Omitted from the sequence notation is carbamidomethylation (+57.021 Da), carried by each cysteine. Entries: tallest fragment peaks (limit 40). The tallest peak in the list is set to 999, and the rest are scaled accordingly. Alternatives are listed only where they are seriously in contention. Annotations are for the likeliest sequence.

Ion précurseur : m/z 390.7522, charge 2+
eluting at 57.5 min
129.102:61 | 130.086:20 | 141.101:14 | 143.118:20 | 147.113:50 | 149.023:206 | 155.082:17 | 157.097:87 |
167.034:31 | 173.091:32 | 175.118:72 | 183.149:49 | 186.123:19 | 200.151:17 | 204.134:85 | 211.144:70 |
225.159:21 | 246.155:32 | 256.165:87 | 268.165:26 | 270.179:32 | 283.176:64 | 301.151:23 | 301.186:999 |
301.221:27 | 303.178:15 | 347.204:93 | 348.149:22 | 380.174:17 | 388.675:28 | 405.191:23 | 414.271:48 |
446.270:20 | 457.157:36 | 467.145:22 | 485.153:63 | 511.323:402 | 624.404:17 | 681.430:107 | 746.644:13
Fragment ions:
147.113  y1
204.134  y2
301.186  y3
414.271  y4
511.323  y5
256.165  y5^2
624.404  y6
681.430  y7
157.097  b2
270.179  b3
130.086  y1-NH3
186.123  y2-H2O
283.176  y3-H2O
129.102  a2
155.082  int PG
183.149  int IP-CO
211.144  int IP
268.165  int GIP
Interpretation: VGIPLPGK
Conf.: high
Monoisotopic mass: 779.4905 Da; Precursor mass error: -0.9 ppm; Bond coverage: 7 of 7; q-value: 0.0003; Protein's organism: Marchantia polymorpha

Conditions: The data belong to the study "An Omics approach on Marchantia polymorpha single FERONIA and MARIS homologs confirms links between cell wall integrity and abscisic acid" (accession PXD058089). This sample is of Marchantia polymorpha origin. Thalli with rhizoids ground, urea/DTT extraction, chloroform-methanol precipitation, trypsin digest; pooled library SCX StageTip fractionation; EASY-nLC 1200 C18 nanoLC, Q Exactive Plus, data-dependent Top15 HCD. Sample details: run type: fraction series; material: thallus with rhizoids; pooled conditions: Tak-1, Tak-2, Mpfer-1, Mpmri-1; extract: strong cation exchange fractionation; fraction: SCX fraction 5. Proteolytic enzyme: trypsin. For these measurements the instrument was Q Exactive Plus and fragmentation was done by HCD.